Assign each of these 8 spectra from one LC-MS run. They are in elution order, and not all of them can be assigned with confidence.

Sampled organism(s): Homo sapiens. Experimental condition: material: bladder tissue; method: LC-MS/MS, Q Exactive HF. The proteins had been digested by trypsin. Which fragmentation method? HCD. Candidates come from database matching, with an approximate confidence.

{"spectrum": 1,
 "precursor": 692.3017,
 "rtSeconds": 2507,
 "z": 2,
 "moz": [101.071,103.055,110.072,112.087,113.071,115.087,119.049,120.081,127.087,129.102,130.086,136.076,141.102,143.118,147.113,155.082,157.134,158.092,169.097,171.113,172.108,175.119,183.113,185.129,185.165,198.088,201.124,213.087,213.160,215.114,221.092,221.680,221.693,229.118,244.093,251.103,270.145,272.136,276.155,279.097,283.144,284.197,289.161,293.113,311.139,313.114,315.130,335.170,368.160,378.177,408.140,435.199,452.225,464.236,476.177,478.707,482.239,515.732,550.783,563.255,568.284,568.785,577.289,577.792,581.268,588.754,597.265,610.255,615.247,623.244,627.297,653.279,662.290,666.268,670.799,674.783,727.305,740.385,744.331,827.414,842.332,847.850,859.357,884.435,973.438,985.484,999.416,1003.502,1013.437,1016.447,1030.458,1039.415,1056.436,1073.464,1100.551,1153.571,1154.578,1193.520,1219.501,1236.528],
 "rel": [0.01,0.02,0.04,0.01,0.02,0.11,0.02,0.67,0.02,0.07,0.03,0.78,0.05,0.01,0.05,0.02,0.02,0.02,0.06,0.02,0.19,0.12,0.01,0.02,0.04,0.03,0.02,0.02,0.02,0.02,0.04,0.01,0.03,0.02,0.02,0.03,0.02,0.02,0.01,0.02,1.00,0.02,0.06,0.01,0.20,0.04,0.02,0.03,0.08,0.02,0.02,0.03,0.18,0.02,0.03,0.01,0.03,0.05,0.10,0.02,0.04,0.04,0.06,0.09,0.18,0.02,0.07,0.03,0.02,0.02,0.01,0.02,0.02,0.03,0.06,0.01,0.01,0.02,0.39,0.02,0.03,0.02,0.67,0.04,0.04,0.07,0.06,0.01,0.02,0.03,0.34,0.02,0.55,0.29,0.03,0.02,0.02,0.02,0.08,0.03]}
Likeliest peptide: FYGR[Deamidated]DYEYNR
Estimated confidence: 90%
Mods: citrullination on R4
Precursor error: -0.2 ppm
Bonds covered: 9 of 9
Organism: Homo sapiens
Order not fixed by the main ion series: none
Peak assignments: 112.087 (Imm-R-NH3); 120.081 (Imm-F); 136.076 (Imm-Y); 158.092 (y1-NH3); 175.119 (y1); 215.114 (int(GR[Deamidated])); 221.092 (int(YG)); 251.103 (int(DY-CO)); 272.136 (y2-NH3); 279.097 (int(DY)); 283.144 (a2); 289.161 (y2); 293.113 (int(YE)); 311.139 (b2); 368.160 (b3); 378.177 (int(YGR[Deamidated])); 408.140 (int(DYE)); 435.199 (y3-NH3); 452.225 (y3); 563.255 (y4-H2O); 581.268 (y4); 610.255 (y9-NH3^2); 623.244 (b5-NH3); 727.305 (y5-NH3); 744.331 (y5); 842.332 (y6-NH3); 859.357 (y6); 999.416 (y7-NH3); 1016.447 (y7); 1056.436 (y8-NH3); 1073.464 (y8); 1219.501 (y9-NH3); 1236.528 (y9)

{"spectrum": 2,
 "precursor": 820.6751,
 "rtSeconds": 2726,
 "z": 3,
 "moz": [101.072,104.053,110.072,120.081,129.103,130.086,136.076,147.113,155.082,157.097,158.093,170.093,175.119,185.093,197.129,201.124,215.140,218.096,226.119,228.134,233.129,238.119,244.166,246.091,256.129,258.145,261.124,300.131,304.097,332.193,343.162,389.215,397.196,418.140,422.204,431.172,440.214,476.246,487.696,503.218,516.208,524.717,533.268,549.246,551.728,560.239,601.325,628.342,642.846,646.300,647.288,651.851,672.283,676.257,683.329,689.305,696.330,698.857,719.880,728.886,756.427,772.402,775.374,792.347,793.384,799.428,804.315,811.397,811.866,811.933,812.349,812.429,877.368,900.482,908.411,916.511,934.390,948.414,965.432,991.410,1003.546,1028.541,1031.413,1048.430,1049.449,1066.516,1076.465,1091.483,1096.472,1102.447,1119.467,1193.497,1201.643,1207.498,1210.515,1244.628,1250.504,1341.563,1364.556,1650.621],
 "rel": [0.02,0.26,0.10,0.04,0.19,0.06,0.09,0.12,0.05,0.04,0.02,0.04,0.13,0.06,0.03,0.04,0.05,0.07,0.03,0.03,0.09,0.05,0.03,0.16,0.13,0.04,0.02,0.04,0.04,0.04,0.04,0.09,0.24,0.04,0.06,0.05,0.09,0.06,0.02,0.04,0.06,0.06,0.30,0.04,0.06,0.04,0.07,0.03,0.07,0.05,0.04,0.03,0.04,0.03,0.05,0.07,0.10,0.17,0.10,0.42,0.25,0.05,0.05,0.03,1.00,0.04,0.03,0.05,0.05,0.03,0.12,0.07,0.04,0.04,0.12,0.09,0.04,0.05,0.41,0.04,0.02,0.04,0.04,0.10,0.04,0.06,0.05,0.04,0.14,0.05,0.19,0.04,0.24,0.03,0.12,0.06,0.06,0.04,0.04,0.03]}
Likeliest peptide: ERDMR[Deamidated]MGGGGAMNMGDPYGSGGQK
Estimated confidence: 80%
Runners-up: ER[Deamidated]DMRMGGGGAMNMGDPYGSGGQK - 20%
Positional isomers that this scan does not fully resolve.
Organism: Homo sapiens
Peak assignments, assuming the first: 101.072 (Imm-Q); 104.053 (Imm-M); 129.103 (y1-H2O); 130.086 (y1-NH3); 136.076 (Imm-Y); 147.113 (y1); 218.096 (int(MN-CO)); 233.129 (int(PY-CO)); 246.091 (int(MN)); 258.145 (y2-NH3); 261.124 (int(PY)); 304.097 (int(MGD)); 332.193 (y3); 389.215 (y4); 397.196 (y8^2); 418.140 (int(NMGD)); 476.246 (y5); 487.696 (b9-NH3^2); 516.208 (b10-NH3^2); 524.717 (b10^2); 533.268 (y6); 551.728 (b11-NH3^2); 560.239 (b11^2); 672.283 (b5-NH3); 689.305 (b5); 696.330 (y7); 775.374 (y8-H2O); 793.384 (y8); 877.368 (b7); 908.411 (y9); 934.390 (b8); 948.414 (y10-NH3); 965.432 (y10); 991.410 (b9); 1031.413 (b10-NH3); 1048.430 (b10); 1096.472 (y11); 1102.447 (b11-NH3); 1119.467 (b11); 1193.497 (y12-NH3); 1210.515 (y12); 1250.504 (b12); 1341.563 (y13); 1364.556 (b13); 1650.621 (b16-NH3)

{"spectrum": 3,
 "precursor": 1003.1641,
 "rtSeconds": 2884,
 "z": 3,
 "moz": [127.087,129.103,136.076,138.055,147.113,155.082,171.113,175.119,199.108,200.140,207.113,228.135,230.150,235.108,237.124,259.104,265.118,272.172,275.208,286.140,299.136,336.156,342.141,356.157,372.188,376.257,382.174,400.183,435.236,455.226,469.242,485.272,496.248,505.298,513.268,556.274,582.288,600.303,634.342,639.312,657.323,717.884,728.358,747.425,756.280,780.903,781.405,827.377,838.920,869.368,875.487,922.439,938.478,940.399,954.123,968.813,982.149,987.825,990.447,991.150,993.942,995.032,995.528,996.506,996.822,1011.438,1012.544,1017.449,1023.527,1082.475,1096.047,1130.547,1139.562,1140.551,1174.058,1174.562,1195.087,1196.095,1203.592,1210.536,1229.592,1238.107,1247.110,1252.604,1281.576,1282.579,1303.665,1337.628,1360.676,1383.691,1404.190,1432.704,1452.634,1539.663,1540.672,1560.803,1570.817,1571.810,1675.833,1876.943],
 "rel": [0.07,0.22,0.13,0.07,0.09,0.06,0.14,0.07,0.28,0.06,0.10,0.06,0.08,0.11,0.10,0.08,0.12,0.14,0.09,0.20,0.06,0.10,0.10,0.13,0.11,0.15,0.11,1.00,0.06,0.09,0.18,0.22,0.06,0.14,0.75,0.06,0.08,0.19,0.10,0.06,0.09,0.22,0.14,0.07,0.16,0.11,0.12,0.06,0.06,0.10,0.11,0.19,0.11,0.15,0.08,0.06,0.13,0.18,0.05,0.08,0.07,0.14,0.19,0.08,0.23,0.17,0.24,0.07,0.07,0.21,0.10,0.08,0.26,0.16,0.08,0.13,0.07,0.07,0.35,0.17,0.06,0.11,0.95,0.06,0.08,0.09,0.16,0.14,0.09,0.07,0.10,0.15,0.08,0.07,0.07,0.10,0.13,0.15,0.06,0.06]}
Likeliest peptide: [Acetyl]-TGSNISGASSDISLDEQYKHQLEETKK
Estimated confidence: 90%
Mods: acetylation on the N-terminus
Precursor error: +9.5 ppm
Bonds covered: 18 of 26
Organism: Homo sapiens
Order not fixed by the main ion series: N4-I5, G7-A8, S10-I12, S13-L14, E16-K19
Peak assignments: 129.103 (y1-H2O); 136.076 (Imm-Y); 147.113 (y1); 259.104 (int(GSN)); 275.208 (y2); 372.188 (int(GSNI)); 376.257 (y3); 505.298 (y4); 634.342 (y5); 747.425 (y6); 780.903 (y12^2); 781.405 (y12^2 isotope); 875.487 (y7); 938.478 (y15^2); 1012.544 (y8); 1096.047 (y18^2); 1139.562 (y19^2); 1195.087 (y21-NH3^2); 1203.592 (y21^2); 1238.107 (y22-H2O^2); 1247.110 (y22^2); 1360.676 (y24^2); 1404.190 (y25^2); 1432.704 (y26^2); 1560.803 (y12); 1675.833 (y13)

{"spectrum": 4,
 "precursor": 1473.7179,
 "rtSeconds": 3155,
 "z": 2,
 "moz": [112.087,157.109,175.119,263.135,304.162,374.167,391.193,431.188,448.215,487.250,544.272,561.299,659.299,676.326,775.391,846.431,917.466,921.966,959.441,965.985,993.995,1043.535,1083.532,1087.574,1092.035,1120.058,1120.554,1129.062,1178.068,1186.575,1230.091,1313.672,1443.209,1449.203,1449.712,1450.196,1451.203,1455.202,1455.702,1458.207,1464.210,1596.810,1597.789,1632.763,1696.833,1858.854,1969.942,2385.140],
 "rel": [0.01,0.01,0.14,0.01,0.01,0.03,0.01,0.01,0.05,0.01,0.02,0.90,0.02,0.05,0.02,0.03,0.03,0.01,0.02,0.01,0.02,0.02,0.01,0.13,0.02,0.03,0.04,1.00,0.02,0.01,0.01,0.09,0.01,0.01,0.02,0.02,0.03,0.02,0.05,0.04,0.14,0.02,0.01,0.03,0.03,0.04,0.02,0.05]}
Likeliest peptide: SSAQLSDGNVGSGATGSRPEGLAAVDIGSER at M+1
Estimated confidence: 90%
Mods: none
Bonds covered: 18 of 30
Organism: Homo sapiens
Order not fixed by the main ion series: S1-Q4, G8-N9, G11-S12, G13-R18, P19-E20, G21-L22
Peak assignments: 112.087 (Imm-R-NH3); 157.109 (y1-H2O); 175.119 (y1); 304.162 (y2); 374.167 (b4); 391.193 (y3); 431.188 (y4-NH3); 448.215 (y4); 487.250 (b5); 544.272 (y5-NH3); 561.299 (y5); 659.299 (y6-NH3); 676.326 (y6); 775.391 (y7); 846.431 (y8); 917.466 (y9); 921.966 (y19^2); 959.441 (b10); 993.995 (y21^2); 1043.535 (y22^2); 1087.574 (y11); 1092.035 (y23-NH3^2); 1120.058 (y24-H2O^2); 1120.554 (y24-NH3^2); 1129.062 (y24^2); 1178.068 (y25-NH3^2); 1186.575 (y25^2); 1230.091 (y26^2); 1313.672 (y13); 1464.210 (parent-H2O^2); 1596.810 (y16-NH3); 1632.763 (b18); 1858.854 (b20); 1969.942 (y21-NH3); 2385.140 (b26)

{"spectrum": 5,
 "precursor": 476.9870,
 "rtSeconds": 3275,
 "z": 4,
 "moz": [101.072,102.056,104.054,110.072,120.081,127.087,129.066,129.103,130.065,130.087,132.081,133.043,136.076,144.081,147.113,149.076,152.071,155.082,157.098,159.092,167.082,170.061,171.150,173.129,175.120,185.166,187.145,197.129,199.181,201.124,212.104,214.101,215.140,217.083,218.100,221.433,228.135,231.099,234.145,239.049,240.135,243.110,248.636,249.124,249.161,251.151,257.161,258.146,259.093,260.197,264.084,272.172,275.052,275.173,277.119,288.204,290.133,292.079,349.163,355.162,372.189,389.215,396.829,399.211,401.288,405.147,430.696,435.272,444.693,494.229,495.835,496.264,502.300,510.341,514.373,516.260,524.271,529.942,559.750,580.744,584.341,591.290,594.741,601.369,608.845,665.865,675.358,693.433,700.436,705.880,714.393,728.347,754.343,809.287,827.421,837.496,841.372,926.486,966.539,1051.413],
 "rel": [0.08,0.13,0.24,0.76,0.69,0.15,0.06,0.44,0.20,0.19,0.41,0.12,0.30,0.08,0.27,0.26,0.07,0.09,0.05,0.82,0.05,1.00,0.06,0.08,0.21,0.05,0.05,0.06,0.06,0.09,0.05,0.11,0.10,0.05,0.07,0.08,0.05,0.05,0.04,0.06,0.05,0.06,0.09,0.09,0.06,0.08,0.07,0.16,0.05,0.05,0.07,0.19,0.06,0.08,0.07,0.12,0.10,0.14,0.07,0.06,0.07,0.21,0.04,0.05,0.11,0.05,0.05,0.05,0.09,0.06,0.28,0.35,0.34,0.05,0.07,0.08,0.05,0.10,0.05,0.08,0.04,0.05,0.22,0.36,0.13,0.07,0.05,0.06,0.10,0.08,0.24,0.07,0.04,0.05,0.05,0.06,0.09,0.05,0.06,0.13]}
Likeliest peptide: WMC[Carbamidomethyl]PNHIEHVVLNQK
Estimated confidence: 99%
Mods: carbamidomethylation on C3
Precursor error: +0.2 ppm
Bonds covered: 12 of 14
Organism: Homo sapiens
Order not fixed by the main ion series: W1-M2, H6-I7
Peak assignments: 101.072 (Imm-Q); 102.056 (Imm-E); 104.054 (Imm-M); 110.072 (Imm-H); 129.103 (y1-H2O); 130.087 (y1-NH3); 133.043 (Imm-C(cam)); 147.113 (y1); 159.092 (Imm-W); 257.161 (y2-H2O); 258.146 (y2-NH3); 275.173 (y2); 290.133 (a2); 349.163 (int(PNH)); 372.189 (y3-NH3); 389.215 (y3); 405.147 (b6-NH3^2); 502.300 (y4); 529.942 (y13^3); 584.341 (y5-NH3); 591.290 (int(PNHIE)); 594.741 (b9-NH3^2); 601.369 (y5); 608.845 (y10^2); 665.865 (y11^2); 700.436 (y6); 705.880 (y12-NH3^2); 714.393 (y12^2); 728.347 (int(PNHIEH)); 809.287 (b6-NH3); 837.496 (y7); 966.539 (y8); 1051.413 (b8-NH3)

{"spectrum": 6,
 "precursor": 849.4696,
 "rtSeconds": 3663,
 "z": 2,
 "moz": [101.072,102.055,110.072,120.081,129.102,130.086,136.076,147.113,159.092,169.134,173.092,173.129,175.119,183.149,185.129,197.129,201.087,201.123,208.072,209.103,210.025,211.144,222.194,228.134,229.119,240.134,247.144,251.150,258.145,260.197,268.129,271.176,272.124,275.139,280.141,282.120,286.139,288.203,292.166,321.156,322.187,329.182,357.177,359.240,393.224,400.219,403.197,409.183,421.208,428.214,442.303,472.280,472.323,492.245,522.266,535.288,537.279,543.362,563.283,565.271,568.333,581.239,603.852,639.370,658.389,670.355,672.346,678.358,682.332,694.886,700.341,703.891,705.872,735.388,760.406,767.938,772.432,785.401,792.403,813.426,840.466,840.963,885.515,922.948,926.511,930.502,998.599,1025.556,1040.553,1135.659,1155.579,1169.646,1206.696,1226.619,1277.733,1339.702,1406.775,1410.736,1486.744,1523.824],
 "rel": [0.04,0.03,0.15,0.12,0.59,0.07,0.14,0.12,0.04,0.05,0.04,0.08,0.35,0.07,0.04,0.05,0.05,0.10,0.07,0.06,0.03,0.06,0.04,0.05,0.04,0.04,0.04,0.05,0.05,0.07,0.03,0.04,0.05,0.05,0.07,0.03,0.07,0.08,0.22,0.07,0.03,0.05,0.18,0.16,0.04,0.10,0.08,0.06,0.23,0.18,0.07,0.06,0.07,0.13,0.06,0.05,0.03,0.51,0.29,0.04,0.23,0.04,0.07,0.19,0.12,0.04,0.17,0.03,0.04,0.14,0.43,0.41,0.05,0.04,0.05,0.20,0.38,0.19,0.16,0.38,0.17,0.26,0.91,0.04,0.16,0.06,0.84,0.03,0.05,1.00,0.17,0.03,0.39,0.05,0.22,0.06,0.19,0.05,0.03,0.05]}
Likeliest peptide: YKEAAHLLNDALAIR
Estimated confidence: 99%
Mods: none
Precursor error: -0.8 ppm
Bonds covered: 14 of 14
Organism: Homo sapiens
Order not fixed by the main ion series: none
Peak assignments: 102.055 (Imm-E); 110.072 (Imm-H); 136.076 (Imm-Y); 173.092 (int(EA-CO)); 175.119 (y1); 185.129 (int(AL)); 201.087 (int(EA)); 209.103 (int(AH)); 228.134 (int(LN)); 240.134 (int(KE-H2O)); 251.150 (int(HL)); 258.145 (int(KE)); 271.176 (y2-NH3); 272.124 (int(EAA)); 275.139 (b2-NH3); 280.141 (int(AAH)); 288.203 (y2); 292.166 (b2); 322.187 (int(AHL)); 329.182 (int(KEA)); 359.240 (y3); 393.224 (int(AAHL)); 400.219 (int(KEAA)); 403.197 (b3-H2O); 409.183 (int(EAAH)); 421.208 (b3); 472.323 (y4); 492.245 (b4); 535.288 (a5); 543.362 (y5); 563.283 (b5); 568.333 (y10^2); 603.852 (y11^2); 639.370 (y12^2); 658.389 (y6); 670.355 (b12^2); 672.346 (a6); 682.332 (b6-H2O); 694.886 (y13-H2O^2); 700.341 (b6); 703.891 (y13^2); 705.872 (b13^2); 767.938 (y14^2); 772.432 (y7); 813.426 (b7); 840.466 (parent-H2O^2); 840.963 (parent-NH3^2); 885.515 (y8); 926.511 (b8); 998.599 (y9); 1040.553 (b9); 1135.659 (y10); 1155.579 (b10); 1206.696 (y11); 1226.619 (b11); 1277.733 (y12); 1339.702 (b12); 1406.775 (y13); 1410.736 (b13); 1523.824 (b14)

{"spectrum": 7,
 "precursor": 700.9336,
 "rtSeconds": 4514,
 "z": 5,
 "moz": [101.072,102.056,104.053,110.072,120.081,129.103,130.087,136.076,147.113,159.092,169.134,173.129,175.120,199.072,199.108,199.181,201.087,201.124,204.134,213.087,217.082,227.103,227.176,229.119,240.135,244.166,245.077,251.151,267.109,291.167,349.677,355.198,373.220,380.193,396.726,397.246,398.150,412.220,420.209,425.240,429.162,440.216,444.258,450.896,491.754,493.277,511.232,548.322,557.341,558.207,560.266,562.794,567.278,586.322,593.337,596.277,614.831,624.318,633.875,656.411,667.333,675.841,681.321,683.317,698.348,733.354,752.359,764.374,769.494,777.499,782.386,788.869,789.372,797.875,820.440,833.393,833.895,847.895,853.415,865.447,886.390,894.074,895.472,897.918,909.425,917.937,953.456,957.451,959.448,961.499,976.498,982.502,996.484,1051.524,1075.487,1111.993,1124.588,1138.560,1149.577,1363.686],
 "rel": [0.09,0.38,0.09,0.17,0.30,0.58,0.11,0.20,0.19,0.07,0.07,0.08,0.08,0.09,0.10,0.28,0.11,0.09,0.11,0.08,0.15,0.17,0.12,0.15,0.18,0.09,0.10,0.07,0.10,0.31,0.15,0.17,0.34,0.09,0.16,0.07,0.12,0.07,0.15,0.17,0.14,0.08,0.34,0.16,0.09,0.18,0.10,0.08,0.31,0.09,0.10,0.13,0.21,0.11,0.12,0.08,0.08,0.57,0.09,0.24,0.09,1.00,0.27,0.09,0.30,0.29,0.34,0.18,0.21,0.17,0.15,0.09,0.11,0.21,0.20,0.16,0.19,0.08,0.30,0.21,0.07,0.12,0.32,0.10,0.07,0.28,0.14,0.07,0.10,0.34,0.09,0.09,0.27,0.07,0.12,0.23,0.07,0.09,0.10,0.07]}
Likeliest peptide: ILEHMPVSNQKPDTDEAEDPEKMLANFESGK at M+1
Estimated confidence: 90%
Mods: none
Bonds covered: 21 of 30
Organism: Homo sapiens
Order not fixed by the main ion series: E3-H4, P6-V7, S8-Q10, P12-D15, P20-E21
Peak assignments: 101.072 (Imm-Q); 102.056 (Imm-E); 104.053 (Imm-M); 110.072 (Imm-H); 120.081 (Imm-F); 129.103 (y1-H2O); 130.087 (y1-NH3); 147.113 (y1); 199.072 (int(DT-H2O)); 199.108 (int(PE-CO)); 199.181 (a2); 201.087 (int(EA)); 204.134 (y2); 213.087 (int(PD)); 217.082 (int(DT)); 227.103 (int(PE)); 227.176 (b2); 245.077 (int(DE)); 267.109 (int(EH)); 291.167 (y3); 355.198 (int(PEK)); 380.193 (int(LEH)); 398.150 (int(EHM)); 420.209 (y4); 429.162 (int(PDTD)); 450.896 (y12^3); 493.277 (b4); 511.232 (int(LEHM)); 558.207 (int(PDTDE)); 562.794 (y10^2); 567.278 (y5); 624.318 (b5); 667.333 (y12-NH3^2); 675.841 (y12^2); 681.321 (y6); 733.354 (y13^2); 752.359 (y7); 788.869 (y14-H2O^2); 789.372 (y14-H2O^2 isotope); 797.875 (y14^2); 820.440 (b7); 833.393 (y15^2); 833.895 (y15^2 isotope); 853.415 (b15^2); 865.447 (y8); 894.074 (y24^3); 897.918 (y16^2); 909.425 (b16-NH3^2); 917.937 (b16^2); 953.456 (b17^2); 959.448 (y26^3); 996.484 (y9); 1075.487 (b19^2); 1111.993 (y20^2); 1124.588 (y10); 1149.577 (b10)

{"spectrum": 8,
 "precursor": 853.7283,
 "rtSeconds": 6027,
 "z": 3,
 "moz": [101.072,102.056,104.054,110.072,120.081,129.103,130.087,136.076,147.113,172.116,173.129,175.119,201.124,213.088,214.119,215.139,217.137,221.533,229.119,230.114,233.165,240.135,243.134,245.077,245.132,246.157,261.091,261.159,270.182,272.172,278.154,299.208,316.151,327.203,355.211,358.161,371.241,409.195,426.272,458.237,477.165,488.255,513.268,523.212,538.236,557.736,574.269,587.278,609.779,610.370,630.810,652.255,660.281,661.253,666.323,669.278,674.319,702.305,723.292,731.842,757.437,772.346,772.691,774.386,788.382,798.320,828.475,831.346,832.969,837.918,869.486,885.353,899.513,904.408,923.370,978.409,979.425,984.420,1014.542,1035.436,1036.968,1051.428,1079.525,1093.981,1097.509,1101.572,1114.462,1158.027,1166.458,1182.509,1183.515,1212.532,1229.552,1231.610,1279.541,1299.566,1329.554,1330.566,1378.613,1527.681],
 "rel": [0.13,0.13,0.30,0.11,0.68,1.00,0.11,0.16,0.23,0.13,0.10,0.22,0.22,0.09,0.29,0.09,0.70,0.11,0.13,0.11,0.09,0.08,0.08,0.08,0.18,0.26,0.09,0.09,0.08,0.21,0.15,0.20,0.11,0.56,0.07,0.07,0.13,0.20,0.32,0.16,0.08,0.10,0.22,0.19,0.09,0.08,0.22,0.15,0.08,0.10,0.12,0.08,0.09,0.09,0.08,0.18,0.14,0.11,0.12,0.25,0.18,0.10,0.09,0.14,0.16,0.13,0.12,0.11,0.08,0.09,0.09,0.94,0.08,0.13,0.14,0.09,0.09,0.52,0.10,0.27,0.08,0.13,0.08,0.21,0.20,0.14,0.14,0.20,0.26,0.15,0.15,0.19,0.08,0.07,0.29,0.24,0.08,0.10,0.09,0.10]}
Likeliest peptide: MLKDDATEKDLSDLVSEMEMMK
Estimated confidence: 99%
Mods: none
Precursor error: +0.3 ppm
Bonds covered: 18 of 21
Organism: Homo sapiens
Order not fixed by the main ion series: M1-L2, D5-A6, T7-E8
Peak assignments: 102.056 (Imm-E); 104.054 (Imm-M); 129.103 (y1-H2O); 130.087 (y1-NH3); 147.113 (y1); 217.137 (a2); 245.132 (b2); 278.154 (y2); 316.151 (int(DLS)); 409.195 (y3); 477.165 (int(SEME)); 488.255 (b4); 538.236 (y4); 574.269 (b10^2); 630.810 (b11^2); 652.255 (y5-NH3); 669.278 (y5); 674.319 (b6); 731.842 (b13^2); 788.382 (b14^2); 798.320 (y6); 837.918 (b15^2); 885.353 (y7); 904.408 (b8); 984.420 (y8); 1093.981 (y19^2); 1097.509 (y9); 1158.027 (y20^2); 1212.532 (y10); 1299.566 (y11); 1527.681 (y13)